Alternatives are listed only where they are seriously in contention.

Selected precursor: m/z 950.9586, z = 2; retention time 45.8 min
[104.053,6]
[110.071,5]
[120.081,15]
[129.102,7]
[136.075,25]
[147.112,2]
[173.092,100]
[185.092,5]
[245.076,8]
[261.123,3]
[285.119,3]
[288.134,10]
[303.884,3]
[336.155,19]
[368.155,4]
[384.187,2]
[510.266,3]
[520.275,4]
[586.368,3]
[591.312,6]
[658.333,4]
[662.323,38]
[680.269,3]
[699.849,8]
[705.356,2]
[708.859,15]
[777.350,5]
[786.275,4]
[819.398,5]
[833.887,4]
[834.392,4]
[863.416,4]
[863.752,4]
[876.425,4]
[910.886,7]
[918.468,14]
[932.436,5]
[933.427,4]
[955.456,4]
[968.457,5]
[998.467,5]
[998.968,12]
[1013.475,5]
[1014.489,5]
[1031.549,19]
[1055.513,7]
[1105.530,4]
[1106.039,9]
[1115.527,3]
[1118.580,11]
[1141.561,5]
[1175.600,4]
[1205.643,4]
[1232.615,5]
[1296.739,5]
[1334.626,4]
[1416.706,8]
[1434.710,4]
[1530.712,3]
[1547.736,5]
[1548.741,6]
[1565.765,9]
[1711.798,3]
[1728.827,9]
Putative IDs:
  KDLYANNVLSGGTTMYPG	very high
Mods: none
Calculated monoisotopic mass: 1899.9037 Da
Precursor mass error: -0.5 ppm
Intensity explained: 54%
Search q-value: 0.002
Precursor neutral mass: 1899.903 Da
Specificity: one end was not made by the enzyme
Residues whose order the peaks leave open: K1-Y4, P17-G18
Assignments: immonium M = 104.053, immonium Y = 136.075, y2 = 173.092, internal-YP = 261.123, y3 = 336.155, b4 = 520.275, b5 = 591.312, b13-H2O++ = 658.333, b6 = 705.356, b14-H2O++ = 708.859, b7 = 819.398, b8 = 918.468, b9 = 1031.549, b10 = 1118.580, b11 = 1175.600, b12 = 1232.615, b14-H2O = 1416.706, b14 = 1434.710, b15-H2O = 1547.736, b15-NH3 = 1548.741, b15 = 1565.765, b16-NH3 = 1711.798, b16 = 1728.827

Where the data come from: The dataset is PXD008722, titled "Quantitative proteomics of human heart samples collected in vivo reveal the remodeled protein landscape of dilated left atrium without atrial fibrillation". Sample origin: Homo sapiens. Recorded for this sample: material: right atrium biopsy; clinical group: mitral valve regurgitation; fraction: 9. Proteins were digested with trypsin. Fragment spectra were generated by HCD and measured on Q Exactive.